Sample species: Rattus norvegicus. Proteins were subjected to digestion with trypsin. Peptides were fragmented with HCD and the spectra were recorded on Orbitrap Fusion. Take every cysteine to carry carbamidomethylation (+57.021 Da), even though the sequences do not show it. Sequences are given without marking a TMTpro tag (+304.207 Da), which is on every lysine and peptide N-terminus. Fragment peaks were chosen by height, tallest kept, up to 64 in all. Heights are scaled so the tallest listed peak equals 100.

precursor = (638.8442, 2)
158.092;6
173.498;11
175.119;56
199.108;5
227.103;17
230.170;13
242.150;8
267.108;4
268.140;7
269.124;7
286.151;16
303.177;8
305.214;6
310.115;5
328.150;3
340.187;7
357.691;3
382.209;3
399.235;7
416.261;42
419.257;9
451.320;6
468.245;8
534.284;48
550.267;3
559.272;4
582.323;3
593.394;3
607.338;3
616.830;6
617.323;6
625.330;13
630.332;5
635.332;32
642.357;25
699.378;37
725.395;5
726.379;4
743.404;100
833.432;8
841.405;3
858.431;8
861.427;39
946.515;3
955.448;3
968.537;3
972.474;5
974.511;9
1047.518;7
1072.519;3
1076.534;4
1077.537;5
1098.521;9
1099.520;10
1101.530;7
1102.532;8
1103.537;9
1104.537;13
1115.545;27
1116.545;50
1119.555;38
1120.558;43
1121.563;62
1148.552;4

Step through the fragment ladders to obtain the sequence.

Precursor m/z 638.8442 at 2+ works out to 1275.674 Da neutral mass.

The y series is read from the C-terminus and starts from water plus a proton (19.018):
y1 175.119: +156.101 = R
y2 303.177: +128.058 = Q
y3 416.261: +113.084 = L/I
y5 642.357: +226.096 = perhaps E + P (order unknown)
y6 743.404: +101.047 = T
y7 858.431: +115.027 = D
What is left from the last y ion to MH+: 418.25 = N with the terminal +304.21

Starting from a proton (1.007), the b series reads from the N-terminus:
b1 419.257: +418.250 = N with the terminal +304.21
b2 534.284: +115.027 = D
b3 635.332: +101.048 = T
b5 861.427: +226.095 = perhaps E + P (order unknown)
b6 974.511: +113.084 = L/I
From: last b ion; to: whole peptide (MH+ - H2O); difference: 284.16 = perhaps Q + R (order unknown)

From these steps alone: NDT<gap 226.095>LQR. Any L could be I.

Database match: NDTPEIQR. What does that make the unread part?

The gap of 226.095 is PE, calculated 226.095.
The whole peptide comes to 1275.674 Da, against 1275.674 measured.

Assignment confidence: 99%
Annotated peaks: 743.40 [y6+], 175.12 [y1+], 534.28 [b2+], 416.26 [y3+], 861.43 [b5+], 635.33 [b3+], 642.36 [y5+], 227.10 [int(PE)], 286.15 [y2-NH3+], 625.33 [y5-NH3+], 419.26 [b1+], 974.51 [b6+], 858.43 [y7+], 303.18 [y2+], 242.15 [int(IQ)], 833.43 [a5+], 468.25 [int(PEIQ)], 399.24 [y3-NH3+], 340.19 [int(PEI)], 158.09 [y1-NH3+], 617.32 [b3-H2O+], 305.21 [cleaved tag], 199.11 [int(TP)], 630.33 [precursor-NH3++], 725.40 [y6-H2O+], 726.38 [y6-NH3+], 607.34 [a3+], 841.41 [y7-NH3+], 328.15 [int(TPE)], 946.52 [a6+]